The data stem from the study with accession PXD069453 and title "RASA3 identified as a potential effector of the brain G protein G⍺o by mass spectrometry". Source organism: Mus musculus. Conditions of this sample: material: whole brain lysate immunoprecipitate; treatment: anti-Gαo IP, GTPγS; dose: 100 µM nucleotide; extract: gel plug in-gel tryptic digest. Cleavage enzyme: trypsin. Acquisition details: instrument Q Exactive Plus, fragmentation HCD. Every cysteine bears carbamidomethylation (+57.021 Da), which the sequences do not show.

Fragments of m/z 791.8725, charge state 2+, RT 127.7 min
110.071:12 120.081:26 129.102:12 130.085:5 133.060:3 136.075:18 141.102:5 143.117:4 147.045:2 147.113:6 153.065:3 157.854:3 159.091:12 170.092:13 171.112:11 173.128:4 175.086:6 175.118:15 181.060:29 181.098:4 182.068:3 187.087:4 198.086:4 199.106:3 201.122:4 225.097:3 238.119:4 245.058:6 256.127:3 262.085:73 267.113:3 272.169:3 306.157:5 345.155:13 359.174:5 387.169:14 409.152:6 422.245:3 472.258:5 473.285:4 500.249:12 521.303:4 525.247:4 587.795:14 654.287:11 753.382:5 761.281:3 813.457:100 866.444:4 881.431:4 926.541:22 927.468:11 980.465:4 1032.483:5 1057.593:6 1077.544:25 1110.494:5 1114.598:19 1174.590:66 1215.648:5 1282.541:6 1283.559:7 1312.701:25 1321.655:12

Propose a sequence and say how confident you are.
NM[+15.9949]FPPNLVEACFK - 99%

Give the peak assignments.
imm(F) at 120.081, y1-H2O at 129.102, y1-NH3 at 130.085, y1 at 147.113, b2-CH4SO at 198.086, b2-NH3 at 245.058, b2 at 262.085, b3-CH4SO at 345.155, b3 at 409.152, int PPNLV at 521.303, y4 at 525.247, y10++ at 587.795, y5 at 654.287, y7 at 866.444, y9 at 1077.544, y10 at 1174.590, y11 at 1321.655

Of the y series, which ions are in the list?
y1, y4, y5, y7, y9, y10 and y11.

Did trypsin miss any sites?
No missed sites.